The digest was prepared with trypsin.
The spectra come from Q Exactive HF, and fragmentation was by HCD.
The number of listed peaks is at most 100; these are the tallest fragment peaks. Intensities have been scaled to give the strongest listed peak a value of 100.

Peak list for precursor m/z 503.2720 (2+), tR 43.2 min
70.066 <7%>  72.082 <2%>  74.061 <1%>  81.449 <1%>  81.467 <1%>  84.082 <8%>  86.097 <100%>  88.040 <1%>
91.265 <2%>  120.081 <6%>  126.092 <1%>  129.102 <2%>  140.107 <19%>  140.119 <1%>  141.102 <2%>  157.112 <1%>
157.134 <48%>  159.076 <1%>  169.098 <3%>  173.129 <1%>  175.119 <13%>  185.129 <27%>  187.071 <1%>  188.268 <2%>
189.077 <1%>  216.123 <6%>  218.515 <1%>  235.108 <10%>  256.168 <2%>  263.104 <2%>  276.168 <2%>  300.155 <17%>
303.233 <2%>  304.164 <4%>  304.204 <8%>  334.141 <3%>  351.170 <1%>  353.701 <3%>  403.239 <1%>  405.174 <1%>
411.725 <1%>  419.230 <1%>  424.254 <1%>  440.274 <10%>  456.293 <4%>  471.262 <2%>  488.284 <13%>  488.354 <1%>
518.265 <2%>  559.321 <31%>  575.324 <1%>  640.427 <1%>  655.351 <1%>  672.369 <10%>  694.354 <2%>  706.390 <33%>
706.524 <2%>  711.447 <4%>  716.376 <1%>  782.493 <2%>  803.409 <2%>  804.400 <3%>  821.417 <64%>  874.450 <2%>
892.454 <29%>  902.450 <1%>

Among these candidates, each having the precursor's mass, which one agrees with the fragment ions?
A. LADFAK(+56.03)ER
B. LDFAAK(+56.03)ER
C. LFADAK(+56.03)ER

Candidate A. Matches among the b and y ions: 11 for A, 6 for B and 6 for C.

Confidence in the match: 90%
Fragment annotation: 86.097 is immonium L/I, 88.040 is immonium D, 120.081 is immonium F, 157.134 is a2+, 159.076 is AD-CO internal, 175.119 is y1+, 185.129 is b2+, 187.071 is AD internal, 235.108 is DF-CO internal, 256.168 is AK(+56.03) internal, 263.104 is DF internal, 300.155 is b3+, 304.164 is y2+, 334.141 is ADF internal, 353.701 is y5++, 471.262 is y3-NH3+, 488.284 is y3+, 518.265 is b5+, 559.321 is y4+, 706.390 is y5+, 803.409 is y6-H2O+, 821.417 is y6+, 874.450 is y7-H2O+, 892.454 is y7+